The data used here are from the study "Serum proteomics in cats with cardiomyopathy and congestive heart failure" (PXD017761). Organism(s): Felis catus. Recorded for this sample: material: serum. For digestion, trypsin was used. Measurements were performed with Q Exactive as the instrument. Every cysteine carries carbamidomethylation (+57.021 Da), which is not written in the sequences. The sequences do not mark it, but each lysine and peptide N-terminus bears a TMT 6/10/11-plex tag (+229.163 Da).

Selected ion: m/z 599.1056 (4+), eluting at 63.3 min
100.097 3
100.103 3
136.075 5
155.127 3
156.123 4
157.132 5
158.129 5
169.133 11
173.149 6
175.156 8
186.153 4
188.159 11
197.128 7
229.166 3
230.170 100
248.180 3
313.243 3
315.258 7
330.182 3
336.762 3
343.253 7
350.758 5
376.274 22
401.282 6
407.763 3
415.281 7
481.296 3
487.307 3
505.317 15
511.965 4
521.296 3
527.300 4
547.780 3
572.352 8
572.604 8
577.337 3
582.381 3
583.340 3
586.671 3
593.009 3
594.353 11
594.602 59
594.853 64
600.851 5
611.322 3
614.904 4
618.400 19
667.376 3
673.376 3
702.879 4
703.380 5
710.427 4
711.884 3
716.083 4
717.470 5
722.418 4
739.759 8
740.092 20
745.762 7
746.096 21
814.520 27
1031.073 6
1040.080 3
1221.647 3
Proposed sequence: no confident match
Measured neutral mass: 2392.393 Da